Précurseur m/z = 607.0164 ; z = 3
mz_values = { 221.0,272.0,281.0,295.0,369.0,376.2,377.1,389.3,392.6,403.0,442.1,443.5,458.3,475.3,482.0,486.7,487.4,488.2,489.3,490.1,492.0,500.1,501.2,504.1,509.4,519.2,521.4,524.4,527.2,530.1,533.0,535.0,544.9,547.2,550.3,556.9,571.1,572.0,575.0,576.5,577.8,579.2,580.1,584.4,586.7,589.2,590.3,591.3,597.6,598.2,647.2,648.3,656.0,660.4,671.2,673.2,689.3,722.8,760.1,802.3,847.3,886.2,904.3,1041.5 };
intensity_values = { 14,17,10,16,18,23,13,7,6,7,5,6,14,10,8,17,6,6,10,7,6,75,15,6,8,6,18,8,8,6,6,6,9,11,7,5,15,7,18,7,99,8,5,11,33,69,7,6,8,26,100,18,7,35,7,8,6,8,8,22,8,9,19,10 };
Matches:
* [+229.1629]-ALSTSLLGSIFPMPR (confidence 99%)
PTMs: a TMT 6/10/11-plex tag on the N-terminus | Chemical formula: C80[13C]4H140N19[15N]O22S | Calculated mass: 1818.0276 Da | Precursor error: -0.1 ppm | Explained intensity: 52% | Backbone bonds with an ion: 8 of 14 | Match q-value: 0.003 | From protein: Cationic amino acid transporter 2 (SLC7A2, P52569) | Protein's organism: Homo sapiens | Precursor neutral mass: 1818.027 Da | Residues the ladder does not order: A1-S5, S9-I10, P14-R15
Labelled peaks: 647.2 (y5) | 577.8 (b10-H2O^2+) | 500.1 (y4) | 660.4 (b11^2+) | 586.7 (b10^2+) | 802.3 (b6) | 904.3 (y8) | 648.3 (y5 isotope) | 521.4 (b9-H2O^2+) | 486.7 (b8^2+) | 272.0 (y2) | 458.3 (b7^2+) | 1041.5 (b9-H2O) | 760.1 (y14^2+ or y6) | 847.3 (y7) | 509.4 (y9^2+) | 671.2 (b5-H2O) | 403.0 (y3) | 689.3 (b5)

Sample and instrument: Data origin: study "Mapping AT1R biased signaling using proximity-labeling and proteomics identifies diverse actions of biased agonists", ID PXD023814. Sample organism: Homo sapiens. Experimental condition: material: cells (streptavidin-enriched proximity-labeled proteins); genotype: doxycycline-inducible AT1R-APEX overexpression; extract: biotin-streptavidin enrichment; method: TMT multiplexed labeling, Orbitrap. Protease used: trypsin. The fragmentation method was CID. Low-resolution MS/MS; allow 0.5 m/z on fragment masses.